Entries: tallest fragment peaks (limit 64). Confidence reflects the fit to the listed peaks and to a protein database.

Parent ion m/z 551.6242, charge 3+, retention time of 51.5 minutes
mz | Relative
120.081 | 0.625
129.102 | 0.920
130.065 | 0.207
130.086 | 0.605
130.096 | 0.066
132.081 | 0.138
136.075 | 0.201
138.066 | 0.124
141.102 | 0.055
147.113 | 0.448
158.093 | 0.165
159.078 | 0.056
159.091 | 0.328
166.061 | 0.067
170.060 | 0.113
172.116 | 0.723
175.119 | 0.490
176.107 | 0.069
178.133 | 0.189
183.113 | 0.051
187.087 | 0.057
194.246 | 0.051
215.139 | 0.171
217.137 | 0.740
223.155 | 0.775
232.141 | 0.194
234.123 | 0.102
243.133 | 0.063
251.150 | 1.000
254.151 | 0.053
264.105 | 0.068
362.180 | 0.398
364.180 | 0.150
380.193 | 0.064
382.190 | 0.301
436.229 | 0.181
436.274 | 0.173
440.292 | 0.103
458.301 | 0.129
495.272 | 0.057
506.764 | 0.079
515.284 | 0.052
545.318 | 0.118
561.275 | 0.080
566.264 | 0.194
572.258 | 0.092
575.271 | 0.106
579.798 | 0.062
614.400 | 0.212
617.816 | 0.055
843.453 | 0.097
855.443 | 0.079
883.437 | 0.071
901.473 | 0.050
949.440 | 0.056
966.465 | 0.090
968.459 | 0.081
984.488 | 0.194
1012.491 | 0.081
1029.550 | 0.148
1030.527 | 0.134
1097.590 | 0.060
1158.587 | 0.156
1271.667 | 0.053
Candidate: MIHLEWNDRPTIK [almost certain, 99%]
Chemical formula: C74H117N21O20S
Monoisotopic mass: 1651.8504 Da
Precursor mass error: +0.2 ppm
Source protein: Uncharacterized protein (BG04_5417, A0A0B6AJ48)
Protein positions: 1-13
Precursor neutral mass: 1651.851 Da
What each peak is: [(129.102, "y1-18"), (130.086, "y1-17"), (147.113, "y1"), (159.091, "immonium W"), (217.137, "a2"), (362.180, "HLE-18 internal"), (364.180, "b3-18"), (380.193, "HLE internal"), (382.190, "b3"), (440.292, "y4-18"), (458.301, "y4"), (495.272, "b4"), (506.764, "y8-17^2"), (515.284, "y8^2"), (572.258, "WNDR internal"), (579.798, "y9^2"), (614.400, "y5"), (843.453, "y7"), (1029.550, "y8"), (1158.587, "y9"), (1271.667, "y10")]

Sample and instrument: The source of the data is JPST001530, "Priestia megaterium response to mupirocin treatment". Sample from Priestia megaterium NBRC 15308 = ATCC 14581. Experimental condition: strain: NBRC 15308 (ATCC 14581). The digestion used trypsin. Measurements were performed with Q Exactive as the instrument.